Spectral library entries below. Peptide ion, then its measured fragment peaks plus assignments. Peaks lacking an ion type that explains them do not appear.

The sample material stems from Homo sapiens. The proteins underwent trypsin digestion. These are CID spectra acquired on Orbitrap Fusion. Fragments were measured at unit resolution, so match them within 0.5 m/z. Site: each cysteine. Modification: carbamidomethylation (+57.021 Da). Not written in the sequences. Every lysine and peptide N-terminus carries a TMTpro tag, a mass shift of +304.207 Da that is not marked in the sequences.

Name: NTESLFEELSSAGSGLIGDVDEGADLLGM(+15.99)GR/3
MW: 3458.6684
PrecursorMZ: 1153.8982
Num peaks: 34
436.2 24 y4
627.9 18 b8(2+)
684.5 22 b9(2+)
777.5 29 y7
835.6 30 b13(2+)
849.4 16 b5
898.6 32 b15-18(2+)
905.5 33 y9
924.7 15 y19(2+)
955.2 21 b16-18(2+)
960.1 19 y20(2+)
964.2 60 b16(2+)
996.6 24 b6
1011.8 17 b17-18(2+)
1020.7 51 b17(2+)
1034.5 22 y10
1125.6 20 b7
1254.7 21 b8
1342.4 21 b24(2+)
1363.7 23 y13
1367.8 41 b9
1368.8 24 b9 iso1
1420.7 100 y14
1421.7 70 y14 iso1
1454.8 26 b10
1455.9 25 b10 iso1
1513.1 61 b27(2+)
1533.8 20 y15
1534.8 16 y15 iso1
1541.8 24 b11
1594.8 21 b12-18
1612.8 44 b12
1613.8 20 b12 iso1
1615.0 22 b29(2+)
Probability correct: 99%

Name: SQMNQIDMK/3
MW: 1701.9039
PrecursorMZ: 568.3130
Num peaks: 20
383.2 3 b4(2+)
405.9 7 y4(2+)
447.3 51 b5(2+)
451.3 38 y1
452.3 4 y1 iso1
503.9 100 b6(2+)
520.4 5 b2
561.3 8 b7(2+)
582.4 17 y2
583.3 5 y2 iso1
627.0 31 b8(2+)
651.4 5 b3
679.5 7 y3-18
680.5 3 y3-18 iso1
697.4 47 y3
698.4 14 y3 iso1
765.5 4 b4
810.5 7 y4
893.5 9 b5
894.5 5 b5 iso1
Probability correct: 99%